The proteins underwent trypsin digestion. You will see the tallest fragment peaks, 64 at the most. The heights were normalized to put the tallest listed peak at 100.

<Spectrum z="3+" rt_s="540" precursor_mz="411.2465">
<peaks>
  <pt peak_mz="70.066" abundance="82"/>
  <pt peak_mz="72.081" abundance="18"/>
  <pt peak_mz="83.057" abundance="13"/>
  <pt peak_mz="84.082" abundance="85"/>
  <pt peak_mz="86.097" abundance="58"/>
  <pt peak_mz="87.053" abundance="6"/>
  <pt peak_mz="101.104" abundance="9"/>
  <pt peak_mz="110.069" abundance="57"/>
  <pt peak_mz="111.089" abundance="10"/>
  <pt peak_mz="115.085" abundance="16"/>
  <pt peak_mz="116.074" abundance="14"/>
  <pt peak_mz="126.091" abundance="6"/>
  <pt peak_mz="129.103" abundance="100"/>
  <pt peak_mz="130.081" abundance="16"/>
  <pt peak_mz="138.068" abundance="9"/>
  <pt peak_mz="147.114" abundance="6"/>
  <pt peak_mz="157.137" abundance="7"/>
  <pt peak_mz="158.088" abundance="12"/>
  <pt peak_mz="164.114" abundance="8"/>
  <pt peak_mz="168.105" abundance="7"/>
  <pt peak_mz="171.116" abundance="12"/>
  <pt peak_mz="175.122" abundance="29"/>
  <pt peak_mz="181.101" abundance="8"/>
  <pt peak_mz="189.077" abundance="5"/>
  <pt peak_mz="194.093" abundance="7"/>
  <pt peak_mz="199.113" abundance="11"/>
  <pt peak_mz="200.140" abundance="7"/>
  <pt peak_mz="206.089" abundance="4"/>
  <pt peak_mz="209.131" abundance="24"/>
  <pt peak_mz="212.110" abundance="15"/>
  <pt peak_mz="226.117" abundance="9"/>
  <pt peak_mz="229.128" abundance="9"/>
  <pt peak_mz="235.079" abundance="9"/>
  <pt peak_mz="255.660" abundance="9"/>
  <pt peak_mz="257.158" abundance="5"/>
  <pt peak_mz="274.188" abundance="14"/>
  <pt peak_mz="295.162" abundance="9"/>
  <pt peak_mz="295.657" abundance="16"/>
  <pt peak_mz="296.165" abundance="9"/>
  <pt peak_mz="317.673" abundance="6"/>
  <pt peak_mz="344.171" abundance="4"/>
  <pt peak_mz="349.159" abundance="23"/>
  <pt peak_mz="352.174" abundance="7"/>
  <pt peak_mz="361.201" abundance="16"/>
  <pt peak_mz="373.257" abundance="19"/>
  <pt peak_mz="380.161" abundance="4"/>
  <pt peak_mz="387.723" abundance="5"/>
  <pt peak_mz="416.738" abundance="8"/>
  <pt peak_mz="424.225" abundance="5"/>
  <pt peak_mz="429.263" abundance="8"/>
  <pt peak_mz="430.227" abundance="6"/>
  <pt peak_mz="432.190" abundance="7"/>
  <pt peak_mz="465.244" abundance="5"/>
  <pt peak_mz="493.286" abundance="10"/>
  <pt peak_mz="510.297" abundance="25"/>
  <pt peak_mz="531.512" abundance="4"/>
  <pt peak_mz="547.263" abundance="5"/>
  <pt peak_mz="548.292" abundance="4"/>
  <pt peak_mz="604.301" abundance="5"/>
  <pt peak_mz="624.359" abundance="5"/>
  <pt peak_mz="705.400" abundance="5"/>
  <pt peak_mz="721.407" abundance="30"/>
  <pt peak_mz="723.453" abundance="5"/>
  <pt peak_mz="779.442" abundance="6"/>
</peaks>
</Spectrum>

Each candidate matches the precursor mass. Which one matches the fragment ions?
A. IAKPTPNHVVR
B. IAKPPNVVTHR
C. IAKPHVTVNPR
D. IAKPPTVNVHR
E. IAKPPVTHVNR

Answer: A
Matched ions (b and y): 9 for A, 1 for B, 1 for C, 2 for D and 1 for E.

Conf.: almost certain
Ion assignments:
  70.07 imm(P)
  72.08 imm(V)
  84.08 imm(K-NH3)
  86.10 imm(L/I)
  87.05 imm(N)
  101.10 imm(K)
  110.07 imm(H)
  157.14 a2
  158.09 y1-NH3
  175.12 y1
  200.14 internal AK
  255.66 y4++
  257.16 y2-NH3
  274.19 y2
  349.16 internal PNH
  361.20 y6++
  373.26 y3
  430.23 b8++
  493.29 y4-NH3
  510.30 y4
  547.26 internal PTPNH
  624.36 y5
  705.40 b7-NH3
  721.41 y6